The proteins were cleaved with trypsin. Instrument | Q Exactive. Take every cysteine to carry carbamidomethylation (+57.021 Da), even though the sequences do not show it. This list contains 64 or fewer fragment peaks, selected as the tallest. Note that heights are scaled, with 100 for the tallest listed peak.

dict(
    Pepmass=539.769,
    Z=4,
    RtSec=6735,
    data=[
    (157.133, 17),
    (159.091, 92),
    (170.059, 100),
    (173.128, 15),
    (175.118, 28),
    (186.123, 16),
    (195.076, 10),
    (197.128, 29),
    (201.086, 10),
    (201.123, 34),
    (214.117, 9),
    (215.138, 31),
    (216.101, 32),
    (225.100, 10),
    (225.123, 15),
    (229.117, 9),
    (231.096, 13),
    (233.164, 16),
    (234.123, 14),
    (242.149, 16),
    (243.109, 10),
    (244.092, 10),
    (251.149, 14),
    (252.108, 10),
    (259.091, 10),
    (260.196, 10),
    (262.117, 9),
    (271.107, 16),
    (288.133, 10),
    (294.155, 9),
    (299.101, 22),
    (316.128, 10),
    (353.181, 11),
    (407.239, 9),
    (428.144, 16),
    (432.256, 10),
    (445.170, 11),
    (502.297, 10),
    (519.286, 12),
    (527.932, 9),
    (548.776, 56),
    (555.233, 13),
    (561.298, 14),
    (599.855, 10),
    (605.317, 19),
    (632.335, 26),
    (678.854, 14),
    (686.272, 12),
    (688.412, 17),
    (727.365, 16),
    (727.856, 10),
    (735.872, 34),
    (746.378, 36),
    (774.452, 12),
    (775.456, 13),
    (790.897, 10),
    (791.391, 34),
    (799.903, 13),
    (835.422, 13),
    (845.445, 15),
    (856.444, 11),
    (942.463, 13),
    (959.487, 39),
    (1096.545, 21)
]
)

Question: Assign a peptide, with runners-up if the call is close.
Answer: WEELQNFLHNVNAEREK, 99%

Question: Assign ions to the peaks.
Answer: {"159.091": "Imm-W", "186.123": "internal NV-CO", "201.086": "internal AE", "214.117": "internal NV", "231.096": "internal EE-CO", "234.123": "internal NF-CO", "242.149": "internal LQ", "243.109": "internal QN", "251.149": "internal LH", "252.108": "internal HN", "259.091": "internal EE", "262.117": "internal NF", "288.133": "a2", "316.128": "b2", "432.256": "y3", "445.170": "b3", "548.776": "y9^2", "561.298": "y4", "605.317": "y10^2", "632.335": "y5", "678.854": "y11^2", "727.365": "y12-NH3^2", "735.872": "y12^2", "746.378": "y6", "790.897": "y13-H2O^2", "791.391": "y13-NH3^2", "799.903": "y13^2", "845.445": "y7", "856.444": "y14^2", "942.463": "y8-NH3", "959.487": "y8", "1096.545": "y9"}

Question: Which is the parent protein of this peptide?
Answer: Kinectin 1 (KTN1, A0A671USX8), residues 541 to 557.

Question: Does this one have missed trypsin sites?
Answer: Missed sites: 1, after R15.

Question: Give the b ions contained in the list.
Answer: b2 and b3.

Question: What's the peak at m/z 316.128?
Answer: The ion at m/z 316.128 is b2, corresponding to the first 2 residues (WE), charge 1+.